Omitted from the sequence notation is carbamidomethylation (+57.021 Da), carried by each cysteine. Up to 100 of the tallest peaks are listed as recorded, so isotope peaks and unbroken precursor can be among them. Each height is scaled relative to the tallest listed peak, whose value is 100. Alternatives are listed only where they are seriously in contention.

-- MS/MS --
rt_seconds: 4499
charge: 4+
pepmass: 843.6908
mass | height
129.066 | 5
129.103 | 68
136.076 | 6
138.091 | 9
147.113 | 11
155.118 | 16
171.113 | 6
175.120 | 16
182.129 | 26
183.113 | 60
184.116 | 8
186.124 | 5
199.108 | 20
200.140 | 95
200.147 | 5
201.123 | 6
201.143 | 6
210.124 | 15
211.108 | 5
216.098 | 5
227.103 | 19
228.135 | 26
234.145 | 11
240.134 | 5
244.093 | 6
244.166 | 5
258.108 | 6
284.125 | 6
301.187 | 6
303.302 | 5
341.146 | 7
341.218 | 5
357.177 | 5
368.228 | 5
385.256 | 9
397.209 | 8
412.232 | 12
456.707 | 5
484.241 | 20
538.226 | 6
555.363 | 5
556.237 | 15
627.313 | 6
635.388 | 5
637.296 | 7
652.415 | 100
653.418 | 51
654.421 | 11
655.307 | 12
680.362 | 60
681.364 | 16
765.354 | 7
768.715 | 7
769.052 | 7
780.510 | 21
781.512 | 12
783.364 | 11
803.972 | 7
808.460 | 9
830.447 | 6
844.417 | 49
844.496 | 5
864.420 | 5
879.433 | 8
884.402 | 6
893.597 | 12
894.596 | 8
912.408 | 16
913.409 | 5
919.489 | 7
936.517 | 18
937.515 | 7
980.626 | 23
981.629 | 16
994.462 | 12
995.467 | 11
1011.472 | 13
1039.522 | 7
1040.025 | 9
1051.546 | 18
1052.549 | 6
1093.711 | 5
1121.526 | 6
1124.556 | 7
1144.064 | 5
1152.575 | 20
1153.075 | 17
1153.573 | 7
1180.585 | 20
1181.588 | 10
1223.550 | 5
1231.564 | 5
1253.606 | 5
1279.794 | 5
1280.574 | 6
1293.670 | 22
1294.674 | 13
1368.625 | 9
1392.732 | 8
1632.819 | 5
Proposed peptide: APSRPPTGDDGGGGGKEETPTEGGALSLKPGLPIR
Certainty: 90%
Competing matches: none
Formula: C143H235N43O51 | Calculated monoisotopic mass: 3370.7117 Da | Mass error: +6.6 ppm | Explained intensity: 27% | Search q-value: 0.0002 | Taxon: Mus musculus
Peak labels:
m/z 652.415: y6
m/z 653.418: y6 13C
m/z 228.135: a3
m/z 980.626: y9
m/z 780.510: y7
m/z 981.629: y9 13C
m/z 175.120: y1
m/z 412.232: b4
m/z 994.462: b10
m/z 893.597: y8
m/z 781.512: y7 13C
m/z 995.467: b10 13C
m/z 654.421: y6 13C2
m/z 385.256: y3
m/z 879.433: b9
m/z 894.596: y8 13C
m/z 244.093: int EGG
m/z 368.228: y3-NH3
m/z 1231.564: b27-NH3(2+)
m/z 1093.711: y10
m/z 555.363: y5
m/z 635.388: y6-NH3

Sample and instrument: Species of origin: Mus musculus. The sample: strain: C57BL/6J; material: isolated lung alveolar type 2 cells; genotype: Sftpc I73T knock-in with Emc3 deletion in AT2 cells (I73T/CreERT;Emc3 flox/flox). Enzyme: trypsin. These are HCD spectra acquired on Q Exactive HF.